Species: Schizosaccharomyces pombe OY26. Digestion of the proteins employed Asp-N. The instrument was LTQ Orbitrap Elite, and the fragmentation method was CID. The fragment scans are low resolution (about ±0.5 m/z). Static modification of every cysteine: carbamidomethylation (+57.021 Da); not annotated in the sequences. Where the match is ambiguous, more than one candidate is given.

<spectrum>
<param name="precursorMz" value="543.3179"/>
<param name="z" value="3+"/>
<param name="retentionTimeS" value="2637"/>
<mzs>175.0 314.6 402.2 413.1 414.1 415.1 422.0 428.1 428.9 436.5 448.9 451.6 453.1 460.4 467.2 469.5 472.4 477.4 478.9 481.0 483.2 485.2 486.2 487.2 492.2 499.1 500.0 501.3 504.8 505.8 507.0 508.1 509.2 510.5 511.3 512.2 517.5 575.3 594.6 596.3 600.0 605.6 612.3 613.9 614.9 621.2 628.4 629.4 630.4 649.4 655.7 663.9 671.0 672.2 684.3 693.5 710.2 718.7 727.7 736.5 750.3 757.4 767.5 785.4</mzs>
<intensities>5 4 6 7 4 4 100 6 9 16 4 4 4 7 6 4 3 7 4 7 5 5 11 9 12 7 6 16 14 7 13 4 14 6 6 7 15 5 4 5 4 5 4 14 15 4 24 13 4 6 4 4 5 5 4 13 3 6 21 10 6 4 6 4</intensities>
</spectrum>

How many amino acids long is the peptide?
A total of 13 residues.

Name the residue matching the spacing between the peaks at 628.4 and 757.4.
The spacing comes out at 129.0. That corresponds to glutamate (E), residue mass 129.0.

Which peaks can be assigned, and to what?
y3 = 402.2, b7 2+ = 436.5, b8 2+ = 501.3, b5 = 596.3, b10 2+ = 613.9, y5 = 628.4, y5 M+1 = 629.4, b12 2+ = 727.7, y6 = 757.4

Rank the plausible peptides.
LIGRRFKEPEVQR
Match confidence: very strong

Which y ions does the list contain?
y3, y5 and y6.

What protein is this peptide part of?
Iron-sulfur cluster biogenesis chaperone, mitochondrial (ssc1, P22774), residues 120 to 132.